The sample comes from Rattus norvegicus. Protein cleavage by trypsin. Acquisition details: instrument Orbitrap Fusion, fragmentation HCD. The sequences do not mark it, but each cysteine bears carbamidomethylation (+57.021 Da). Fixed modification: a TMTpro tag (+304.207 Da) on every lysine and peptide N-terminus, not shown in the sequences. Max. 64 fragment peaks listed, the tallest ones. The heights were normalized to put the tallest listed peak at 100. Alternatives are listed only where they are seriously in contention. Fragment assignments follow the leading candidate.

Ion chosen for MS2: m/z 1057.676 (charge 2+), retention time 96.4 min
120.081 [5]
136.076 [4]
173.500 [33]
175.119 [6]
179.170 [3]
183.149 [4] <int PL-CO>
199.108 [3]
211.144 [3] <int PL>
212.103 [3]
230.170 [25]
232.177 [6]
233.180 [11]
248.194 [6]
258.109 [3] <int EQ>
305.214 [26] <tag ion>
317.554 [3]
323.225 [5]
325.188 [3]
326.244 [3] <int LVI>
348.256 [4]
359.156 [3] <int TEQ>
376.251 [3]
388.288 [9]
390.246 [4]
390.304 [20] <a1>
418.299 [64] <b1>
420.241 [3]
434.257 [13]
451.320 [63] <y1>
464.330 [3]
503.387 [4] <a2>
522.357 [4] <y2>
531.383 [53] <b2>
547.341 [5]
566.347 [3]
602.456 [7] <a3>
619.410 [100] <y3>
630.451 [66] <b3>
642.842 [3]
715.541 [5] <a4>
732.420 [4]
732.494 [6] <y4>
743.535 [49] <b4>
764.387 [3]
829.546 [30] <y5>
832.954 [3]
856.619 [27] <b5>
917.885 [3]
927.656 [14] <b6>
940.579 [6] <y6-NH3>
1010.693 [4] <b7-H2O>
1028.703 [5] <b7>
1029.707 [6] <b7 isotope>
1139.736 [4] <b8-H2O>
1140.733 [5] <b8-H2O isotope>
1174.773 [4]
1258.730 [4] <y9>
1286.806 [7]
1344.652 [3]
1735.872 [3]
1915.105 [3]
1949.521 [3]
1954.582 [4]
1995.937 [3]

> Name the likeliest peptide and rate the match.
LLVILATEQPLPAK (99%)

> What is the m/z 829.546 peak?
m/z 829.546 is identified as y5, representing the last 5 residues (PLPAK), charge 1+.

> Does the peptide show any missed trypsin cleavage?
None present.

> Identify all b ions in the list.
b1, b2, b3, b4, b5, b6 and b7.